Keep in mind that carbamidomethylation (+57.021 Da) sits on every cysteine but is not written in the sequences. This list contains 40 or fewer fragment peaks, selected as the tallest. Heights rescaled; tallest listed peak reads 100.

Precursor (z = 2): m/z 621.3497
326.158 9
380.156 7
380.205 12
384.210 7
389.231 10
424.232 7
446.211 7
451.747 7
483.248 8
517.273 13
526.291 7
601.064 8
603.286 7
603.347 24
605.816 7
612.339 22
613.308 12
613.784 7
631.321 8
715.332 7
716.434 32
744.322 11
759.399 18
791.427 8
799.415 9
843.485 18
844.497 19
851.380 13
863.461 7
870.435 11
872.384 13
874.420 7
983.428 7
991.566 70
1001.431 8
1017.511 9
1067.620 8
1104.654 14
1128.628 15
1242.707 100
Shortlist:
1. HLFQLLSVER	99%
Molecular formula: C57H92N16O15 | Monoisotopic mass: 1240.6928 Da | Error: -6.4 ppm | Explained intensity: 30% | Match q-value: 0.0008 | Protein: Golgi-specific brefeldin A-resistance guanine nucleotide exchange factor 1 (Gbf1, Q6DFZ1) | Order not fixed by the main ion series: L6-R10
Peak labels: b3-H2O (380.205); b4 (526.291); y5 (603.347); y6 (716.434); y7 (844.497); y8 (991.566); y9 (1104.654)

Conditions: The sample was taken from Mus musculus. The sample: material: bone marrow myeloma cells; treatment: immunoprecipitation with anti-YBX1 antibody; extract: YBX1 immunoprecipitate, in-gel trypsin digest. Digestion: trypsin. Note that the data were acquired on Q Exactive HF with CID fragmentation.